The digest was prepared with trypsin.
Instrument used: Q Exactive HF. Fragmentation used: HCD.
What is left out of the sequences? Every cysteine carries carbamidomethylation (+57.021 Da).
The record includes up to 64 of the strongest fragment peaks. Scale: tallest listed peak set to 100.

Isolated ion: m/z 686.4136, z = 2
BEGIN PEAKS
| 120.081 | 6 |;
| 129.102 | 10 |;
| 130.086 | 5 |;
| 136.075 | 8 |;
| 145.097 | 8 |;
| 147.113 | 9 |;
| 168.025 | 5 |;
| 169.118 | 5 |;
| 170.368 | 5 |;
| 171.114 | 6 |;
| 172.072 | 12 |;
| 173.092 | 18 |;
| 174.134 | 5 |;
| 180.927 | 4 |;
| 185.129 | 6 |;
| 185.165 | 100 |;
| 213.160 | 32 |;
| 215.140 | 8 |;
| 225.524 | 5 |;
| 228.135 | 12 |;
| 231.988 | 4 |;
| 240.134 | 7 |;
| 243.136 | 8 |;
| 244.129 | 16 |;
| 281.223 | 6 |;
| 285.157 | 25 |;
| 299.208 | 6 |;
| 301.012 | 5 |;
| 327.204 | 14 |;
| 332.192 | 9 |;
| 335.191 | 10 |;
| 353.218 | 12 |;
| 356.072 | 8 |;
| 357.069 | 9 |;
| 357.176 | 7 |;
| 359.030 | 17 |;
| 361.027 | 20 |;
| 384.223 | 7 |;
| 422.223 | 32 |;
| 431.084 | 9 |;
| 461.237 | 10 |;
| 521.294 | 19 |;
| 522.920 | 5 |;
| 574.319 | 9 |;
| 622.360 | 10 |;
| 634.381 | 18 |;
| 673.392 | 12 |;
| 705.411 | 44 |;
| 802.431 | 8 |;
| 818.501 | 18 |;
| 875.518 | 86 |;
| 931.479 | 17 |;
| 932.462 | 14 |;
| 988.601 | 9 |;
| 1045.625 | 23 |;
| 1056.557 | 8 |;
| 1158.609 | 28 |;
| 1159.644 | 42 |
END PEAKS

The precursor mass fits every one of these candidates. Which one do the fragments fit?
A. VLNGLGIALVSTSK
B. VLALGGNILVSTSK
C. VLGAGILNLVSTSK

The answer is A. Compare the matched b and y ions: 14 for A, 6 for B and 6 for C.

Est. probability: 99%
Peak annotations:
| m/z | ion |
|---|---|
| 185.165 | a2 |
| 875.518 | y9 |
| 705.411 | y7 |
| 213.160 | b2 |
| 422.223 | y4 |
| 285.157 | internal-LNG |
| 1045.625 | y11 |
| 521.294 | y5 |
| 818.501 | y8 |
| 634.381 | y6 |
| 327.204 | b3 |
| 353.218 | y7^2 |
| 228.135 | internal-LN |
| 172.072 | internal-NG |
| 335.191 | y3 |
| 129.102 | y1-H2O |
| 988.601 | y10 |
| 147.113 | y1 |
| 384.223 | b4 |
| 171.114 | internal-GL |
| 185.129 | internal-IA |
| 299.208 | a3 |
| 130.086 | y1-NH3 |